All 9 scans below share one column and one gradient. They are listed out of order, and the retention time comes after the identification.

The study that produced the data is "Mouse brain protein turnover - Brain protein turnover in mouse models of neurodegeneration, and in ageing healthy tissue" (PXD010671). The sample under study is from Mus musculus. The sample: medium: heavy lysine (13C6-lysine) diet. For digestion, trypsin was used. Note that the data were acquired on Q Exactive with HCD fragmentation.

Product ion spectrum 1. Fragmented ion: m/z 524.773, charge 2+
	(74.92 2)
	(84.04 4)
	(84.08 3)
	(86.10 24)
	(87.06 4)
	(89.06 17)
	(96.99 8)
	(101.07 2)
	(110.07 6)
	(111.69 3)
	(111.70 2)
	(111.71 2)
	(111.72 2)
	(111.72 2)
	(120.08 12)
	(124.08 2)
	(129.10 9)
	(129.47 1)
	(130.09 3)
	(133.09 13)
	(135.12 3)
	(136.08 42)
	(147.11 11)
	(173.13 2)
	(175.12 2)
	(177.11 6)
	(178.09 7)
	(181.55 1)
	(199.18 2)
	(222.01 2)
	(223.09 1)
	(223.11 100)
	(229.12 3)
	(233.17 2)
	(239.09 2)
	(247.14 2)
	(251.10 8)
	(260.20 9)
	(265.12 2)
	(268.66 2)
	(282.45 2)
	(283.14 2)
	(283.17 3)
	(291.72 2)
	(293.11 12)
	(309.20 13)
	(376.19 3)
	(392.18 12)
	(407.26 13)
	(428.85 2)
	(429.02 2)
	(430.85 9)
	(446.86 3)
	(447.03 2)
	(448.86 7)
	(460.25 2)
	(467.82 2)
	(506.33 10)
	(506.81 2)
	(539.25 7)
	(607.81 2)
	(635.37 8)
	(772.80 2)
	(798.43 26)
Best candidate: SYYEVFLK - secure
Annotated peaks:
84.04 Imm-E-H2O
84.08 Imm-K-NH3
86.10 Imm-L/I
120.08 Imm-F
129.10 y1-H2O
130.09 y1-NH3
136.08 Imm-Y
147.11 y1
223.11 a2
229.12 internal EV
247.14 internal VF
251.10 b2
260.20 y2
265.12 internal YE-CO
293.11 internal YE
376.19 internal EVF
392.18 internal YEV
407.26 y3
506.33 y4
539.25 internal YEVF
635.37 y5
798.43 y6
Recorded at 50.2 min

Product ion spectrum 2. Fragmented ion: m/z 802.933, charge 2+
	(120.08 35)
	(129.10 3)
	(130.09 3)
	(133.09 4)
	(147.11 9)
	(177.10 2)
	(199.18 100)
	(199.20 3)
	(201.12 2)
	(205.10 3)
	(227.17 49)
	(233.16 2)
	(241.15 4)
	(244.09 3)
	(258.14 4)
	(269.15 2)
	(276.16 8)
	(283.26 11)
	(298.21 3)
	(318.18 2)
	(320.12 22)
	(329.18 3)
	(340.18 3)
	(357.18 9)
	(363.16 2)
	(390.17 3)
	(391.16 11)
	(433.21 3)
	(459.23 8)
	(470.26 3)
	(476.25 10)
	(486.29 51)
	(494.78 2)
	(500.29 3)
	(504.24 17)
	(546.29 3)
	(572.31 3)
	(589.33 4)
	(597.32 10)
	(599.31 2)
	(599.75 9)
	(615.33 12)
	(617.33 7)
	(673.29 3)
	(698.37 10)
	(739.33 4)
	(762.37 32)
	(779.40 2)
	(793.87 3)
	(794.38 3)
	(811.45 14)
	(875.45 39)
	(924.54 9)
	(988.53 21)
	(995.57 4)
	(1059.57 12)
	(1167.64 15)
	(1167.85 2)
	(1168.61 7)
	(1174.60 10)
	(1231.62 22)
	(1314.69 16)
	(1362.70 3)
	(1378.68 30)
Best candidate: LIFGDALLM[Oxidation]EPLEK - secure
Annotated peaks:
120.08 Imm-F
129.10 y1-H2O
130.09 y1-NH3
147.11 y1
177.10 internal FG-CO
199.18 a2
205.10 internal FG
227.17 b2
244.09 internal GDA
258.14 y2-H2O
276.16 y2
298.21 internal ALL
318.18 internal IFG
320.12 internal FGD
340.18 internal EPL
357.18 internal GDAL
390.17 internal LM[Oxidation]E
391.16 internal FGDA
433.21 internal IFGD
486.29 y4
494.78 y8²⁺
546.29 b5
589.33 a6
597.32 y5-H2O
599.31 b6-H2O
615.33 y5
617.33 b6
698.37 y6-CH4SO
762.37 y6
811.45 y7-CH4SO
875.45 y7
924.54 y8-CH4SO
988.53 y8
995.57 y9-CH4SO
1059.57 y9
1174.60 y10
1231.62 y11
1314.69 y12-CH4SO
1378.68 y12
Recorded at 59.0 min

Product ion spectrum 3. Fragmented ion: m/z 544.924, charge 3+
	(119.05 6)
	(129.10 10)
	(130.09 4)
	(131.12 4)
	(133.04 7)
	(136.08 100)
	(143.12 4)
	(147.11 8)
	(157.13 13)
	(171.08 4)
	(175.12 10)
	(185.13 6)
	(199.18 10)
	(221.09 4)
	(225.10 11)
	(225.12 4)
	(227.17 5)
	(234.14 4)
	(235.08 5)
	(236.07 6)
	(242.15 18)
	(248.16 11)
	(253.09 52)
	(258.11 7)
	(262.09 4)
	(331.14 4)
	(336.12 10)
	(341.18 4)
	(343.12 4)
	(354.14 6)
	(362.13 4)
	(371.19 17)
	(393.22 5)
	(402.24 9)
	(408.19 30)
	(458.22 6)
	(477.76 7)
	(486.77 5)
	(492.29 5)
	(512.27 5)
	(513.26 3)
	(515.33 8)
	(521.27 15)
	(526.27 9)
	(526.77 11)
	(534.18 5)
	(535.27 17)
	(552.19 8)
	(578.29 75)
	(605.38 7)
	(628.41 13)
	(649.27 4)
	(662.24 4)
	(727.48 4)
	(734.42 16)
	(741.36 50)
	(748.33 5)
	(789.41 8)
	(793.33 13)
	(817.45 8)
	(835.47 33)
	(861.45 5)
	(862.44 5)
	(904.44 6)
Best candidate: IQESYGDVYGIC[Carbamidomethyl]TK - secure
Annotated peaks:
129.10 y1-H2O
130.09 y1-NH3
133.04 Imm-C(cam)
136.08 Imm-Y
147.11 y1
221.09 internal YG
225.12 b2-NH3
242.15 b2
248.16 y2
258.11 internal QE
262.09 internal C[Carbamidomethyl]T
331.14 internal GIC[Carbamidomethyl]
336.12 internal YGD
371.19 b3
408.19 y3
458.22 b4
521.27 y4
578.29 y5
741.36 y6
793.33 b7
Likely co-fragmented peptide: DHTEIVFAR (2+, m/z 544.28): y1 175.12, b2 253.09, b3 354.14, y3 393.22, y4 492.29, y5 605.38, y6 734.42, y7 835.47
Recorded at 41.3 min

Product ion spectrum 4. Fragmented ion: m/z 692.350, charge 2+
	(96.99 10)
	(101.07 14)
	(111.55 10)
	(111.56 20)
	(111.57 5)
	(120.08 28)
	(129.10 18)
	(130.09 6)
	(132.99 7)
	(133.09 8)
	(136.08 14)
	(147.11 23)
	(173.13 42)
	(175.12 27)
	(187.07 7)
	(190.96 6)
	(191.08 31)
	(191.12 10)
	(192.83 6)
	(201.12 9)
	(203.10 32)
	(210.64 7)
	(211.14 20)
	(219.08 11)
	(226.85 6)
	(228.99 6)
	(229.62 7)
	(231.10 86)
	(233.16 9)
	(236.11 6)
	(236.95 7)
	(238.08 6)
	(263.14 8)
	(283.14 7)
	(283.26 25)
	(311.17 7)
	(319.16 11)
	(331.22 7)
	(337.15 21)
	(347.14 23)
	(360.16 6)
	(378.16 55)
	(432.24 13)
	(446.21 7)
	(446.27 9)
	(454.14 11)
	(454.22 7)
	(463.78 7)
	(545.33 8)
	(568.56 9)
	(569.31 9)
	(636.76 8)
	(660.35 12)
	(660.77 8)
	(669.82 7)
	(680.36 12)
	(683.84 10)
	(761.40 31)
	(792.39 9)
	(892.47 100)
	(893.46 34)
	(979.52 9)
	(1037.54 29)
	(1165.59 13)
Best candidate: M[Oxidation]AQYLTDILGDK - secure
Annotated peaks:
101.07 Imm-Q
129.10 y1-H2O
130.09 y1-NH3
136.08 Imm-Y
147.11 y1
191.08 a2
219.08 b2
283.14 b3-CH4SO
319.16 y3
347.14 b3
432.24 y4
545.33 y5
660.35 y6
683.84 p-NH3²⁺
761.40 y7
1037.54 y9
1165.59 y10
Recorded at 51.2 min

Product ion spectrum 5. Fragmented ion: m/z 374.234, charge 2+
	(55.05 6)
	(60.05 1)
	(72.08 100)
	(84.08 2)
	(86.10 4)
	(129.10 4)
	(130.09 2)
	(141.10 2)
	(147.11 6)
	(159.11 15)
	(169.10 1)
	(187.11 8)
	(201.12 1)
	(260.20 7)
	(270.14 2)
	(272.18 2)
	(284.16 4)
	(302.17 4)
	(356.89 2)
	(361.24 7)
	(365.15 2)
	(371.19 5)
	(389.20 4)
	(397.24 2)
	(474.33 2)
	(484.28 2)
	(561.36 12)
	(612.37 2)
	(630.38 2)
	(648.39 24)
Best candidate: VSSLTLK - secure
Annotated peaks:
60.05 Imm-S
72.08 Imm-V
84.08 Imm-K-NH3
86.10 Imm-L/I
129.10 y1-H2O
130.09 y1-NH3
147.11 y1
159.11 a2
169.10 b2-H2O
187.11 b2
201.12 internal SL
260.20 y2
272.18 y5-H2O²⁺
284.16 internal SLT-H2O
302.17 internal SLT
361.24 y3
389.20 internal SSLT
474.33 y4
561.36 y5
630.38 y6-H2O
648.39 y6
Recorded at 31.9 min

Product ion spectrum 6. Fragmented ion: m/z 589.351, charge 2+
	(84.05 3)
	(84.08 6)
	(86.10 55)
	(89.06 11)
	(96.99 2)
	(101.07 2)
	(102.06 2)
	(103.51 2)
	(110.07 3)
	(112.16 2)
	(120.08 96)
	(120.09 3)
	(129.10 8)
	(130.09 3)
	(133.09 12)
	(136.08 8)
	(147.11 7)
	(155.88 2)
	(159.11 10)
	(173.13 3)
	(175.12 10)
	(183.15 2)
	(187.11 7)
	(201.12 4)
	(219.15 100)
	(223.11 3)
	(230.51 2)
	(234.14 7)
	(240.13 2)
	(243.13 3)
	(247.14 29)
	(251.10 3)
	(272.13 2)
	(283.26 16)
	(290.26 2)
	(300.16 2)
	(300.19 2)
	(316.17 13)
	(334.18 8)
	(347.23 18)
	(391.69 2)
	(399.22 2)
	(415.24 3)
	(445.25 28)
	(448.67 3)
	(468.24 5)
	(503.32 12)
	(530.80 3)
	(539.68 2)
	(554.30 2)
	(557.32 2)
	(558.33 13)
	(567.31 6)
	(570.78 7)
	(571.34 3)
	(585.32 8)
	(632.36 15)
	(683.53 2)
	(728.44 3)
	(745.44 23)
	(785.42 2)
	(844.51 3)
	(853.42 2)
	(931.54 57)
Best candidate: FVSVLEGVLSK - probable
Annotated peaks:
84.05 Imm-E-H2O
84.08 Imm-K-NH3
86.10 Imm-L/I
102.06 Imm-E
120.08 Imm-F
129.10 y1-H2O
130.09 y1-NH3
147.11 y1
159.11 internal VS-CO
173.13 internal LS-CO
187.11 internal VS
201.12 internal LS
219.15 a2
234.14 y2
243.13 internal LE
247.14 b2
300.16 internal LEG
300.19 internal SVL
316.17 b3-H2O
334.18 b3
347.23 y3
399.22 internal VLEG
415.24 b4-H2O
503.32 y5
632.36 y6
745.44 y7
844.51 y8
931.54 y9
Recorded at 55.9 min

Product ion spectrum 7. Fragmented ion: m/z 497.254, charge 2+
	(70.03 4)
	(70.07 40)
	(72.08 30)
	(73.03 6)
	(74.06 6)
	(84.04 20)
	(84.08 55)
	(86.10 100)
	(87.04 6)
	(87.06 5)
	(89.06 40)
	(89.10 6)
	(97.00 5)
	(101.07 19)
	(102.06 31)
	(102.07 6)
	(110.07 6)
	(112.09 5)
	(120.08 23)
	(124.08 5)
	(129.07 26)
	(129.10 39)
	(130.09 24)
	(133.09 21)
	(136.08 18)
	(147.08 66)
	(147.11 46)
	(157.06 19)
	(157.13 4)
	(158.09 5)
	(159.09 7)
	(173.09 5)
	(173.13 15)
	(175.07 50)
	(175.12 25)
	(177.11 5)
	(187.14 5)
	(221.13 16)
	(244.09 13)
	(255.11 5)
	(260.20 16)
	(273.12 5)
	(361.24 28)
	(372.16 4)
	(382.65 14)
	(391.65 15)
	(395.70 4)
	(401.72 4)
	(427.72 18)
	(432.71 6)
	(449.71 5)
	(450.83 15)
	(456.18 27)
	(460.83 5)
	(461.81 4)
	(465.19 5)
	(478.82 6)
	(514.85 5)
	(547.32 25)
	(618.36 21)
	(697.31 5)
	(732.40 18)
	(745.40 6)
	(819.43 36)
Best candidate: SSSNAWTLK - secure
Annotated peaks:
74.06 Imm-T
84.08 Imm-K-NH3
86.10 Imm-L/I
87.06 Imm-N
129.10 y1-H2O
130.09 y1-NH3
147.08 a2
147.11 y1
157.06 b2-H2O
159.09 Imm-W
175.07 b2
244.09 b3-H2O
255.11 internal SNA-H2O
260.20 y2
273.12 internal SNA
361.24 y3
372.16 internal NAW
547.32 y4
618.36 y5
732.40 y6
819.43 y7
Recorded at 36.6 min

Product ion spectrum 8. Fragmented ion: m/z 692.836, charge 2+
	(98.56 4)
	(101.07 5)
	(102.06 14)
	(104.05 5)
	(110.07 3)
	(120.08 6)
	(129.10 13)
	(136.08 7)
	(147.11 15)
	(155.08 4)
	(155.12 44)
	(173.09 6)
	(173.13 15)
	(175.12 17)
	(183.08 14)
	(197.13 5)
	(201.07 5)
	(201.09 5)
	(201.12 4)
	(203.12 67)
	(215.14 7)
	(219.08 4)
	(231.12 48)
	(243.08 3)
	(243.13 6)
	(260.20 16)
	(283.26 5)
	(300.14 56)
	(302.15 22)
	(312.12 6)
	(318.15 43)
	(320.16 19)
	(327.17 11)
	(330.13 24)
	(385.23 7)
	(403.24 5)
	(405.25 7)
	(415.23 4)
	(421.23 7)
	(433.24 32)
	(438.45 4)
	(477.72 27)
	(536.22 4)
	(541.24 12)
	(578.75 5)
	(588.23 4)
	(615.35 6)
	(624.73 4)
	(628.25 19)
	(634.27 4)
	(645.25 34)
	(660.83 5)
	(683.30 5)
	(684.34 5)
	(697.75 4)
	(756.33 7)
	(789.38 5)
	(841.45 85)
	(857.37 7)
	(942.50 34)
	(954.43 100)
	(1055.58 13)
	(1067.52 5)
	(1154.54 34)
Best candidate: VMSLPTQSC[Carbamidomethyl]AYK - secure
Annotated peaks:
101.07 Imm-Q
104.05 Imm-M
129.10 y1-H2O
136.08 Imm-Y
147.11 y1
173.13 internal SL-CO
201.07 internal MS-H2O
201.12 internal SL
203.12 a2
219.08 internal MS
231.12 b2
300.14 b3-H2O
318.15 b3
327.17 internal PTQ
477.72 y8²⁺
541.24 y4
756.33 y6
857.37 y7
954.43 y8
1067.52 y9
1154.54 y10
Recorded at 38.8 min

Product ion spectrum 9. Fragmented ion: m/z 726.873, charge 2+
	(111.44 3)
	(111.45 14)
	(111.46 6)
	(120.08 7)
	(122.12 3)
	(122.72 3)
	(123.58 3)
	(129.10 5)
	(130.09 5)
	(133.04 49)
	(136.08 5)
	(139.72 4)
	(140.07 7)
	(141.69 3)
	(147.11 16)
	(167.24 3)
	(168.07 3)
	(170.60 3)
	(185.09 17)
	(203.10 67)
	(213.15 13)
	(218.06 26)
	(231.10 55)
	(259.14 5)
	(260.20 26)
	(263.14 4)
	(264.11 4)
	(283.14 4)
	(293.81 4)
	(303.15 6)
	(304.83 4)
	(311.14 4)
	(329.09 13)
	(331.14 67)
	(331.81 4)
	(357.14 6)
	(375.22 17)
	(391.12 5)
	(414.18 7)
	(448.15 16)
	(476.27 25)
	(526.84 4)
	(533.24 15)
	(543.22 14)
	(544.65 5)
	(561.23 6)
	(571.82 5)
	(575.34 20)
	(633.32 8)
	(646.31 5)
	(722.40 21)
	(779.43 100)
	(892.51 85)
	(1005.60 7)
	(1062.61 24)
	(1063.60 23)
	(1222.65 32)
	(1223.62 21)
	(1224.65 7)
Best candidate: TEC[Carbamidomethyl]GLLGFVTDLK - secure
Annotated peaks:
120.08 Imm-F
129.10 y1-H2O
130.09 y1-NH3
133.04 Imm-C(cam)
147.11 y1
203.10 a2
218.06 internal C[Carbamidomethyl]G
231.10 b2
260.20 y2
331.14 internal C[Carbamidomethyl]GL
375.22 y3
391.12 b3
448.15 b4
476.27 y4
533.24 a5
543.22 b5-H2O
561.23 b5
575.34 y5
722.40 y6
779.43 y7
892.51 y8
1005.60 y9
1062.61 y10
1222.65 y11
Recorded at 59.0 min